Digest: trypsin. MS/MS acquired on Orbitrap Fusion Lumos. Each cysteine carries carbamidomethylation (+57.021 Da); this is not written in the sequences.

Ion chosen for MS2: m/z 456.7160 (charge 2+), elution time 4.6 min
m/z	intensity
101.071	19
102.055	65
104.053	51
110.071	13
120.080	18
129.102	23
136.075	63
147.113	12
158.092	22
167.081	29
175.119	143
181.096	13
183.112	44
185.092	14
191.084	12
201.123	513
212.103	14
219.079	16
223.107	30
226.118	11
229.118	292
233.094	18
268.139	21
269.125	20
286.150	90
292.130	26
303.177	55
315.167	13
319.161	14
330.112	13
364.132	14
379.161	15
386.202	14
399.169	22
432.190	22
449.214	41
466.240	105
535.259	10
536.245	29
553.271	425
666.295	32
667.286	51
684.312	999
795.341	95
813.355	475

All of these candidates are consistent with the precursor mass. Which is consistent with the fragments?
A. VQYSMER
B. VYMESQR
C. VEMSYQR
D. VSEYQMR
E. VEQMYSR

Option: C; peptide: VEMSYQR. b and y ions matched in the spectrum: 2 for A, 3 for B, 7 for C, 2 for D and 4 for E.

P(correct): 0.99
Interpreted peaks:
m/z 684.312: y(5)
m/z 201.123: a(2)
m/z 813.355: y(6)
m/z 553.271: y(4)
m/z 229.118: b(2)
m/z 175.119: y(1)
m/z 466.240: y(3)
m/z 795.341: y(6)-H2O
m/z 286.150: y(2)-NH3
m/z 102.055: Imm-E
m/z 136.075: Imm-Y
m/z 303.177: y(2)
m/z 667.286: y(5)-NH3
m/z 104.053: Imm-M
m/z 449.214: y(3)-NH3
m/z 666.295: y(5)-H2O
m/z 536.245: y(4)-NH3
m/z 292.130: internal YQ
m/z 158.092: y(1)-NH3
m/z 101.071: Imm-Q
m/z 219.079: internal MS
m/z 379.161: internal SYQ
m/z 191.084: internal MS-CO
m/z 535.259: y(4)-H2O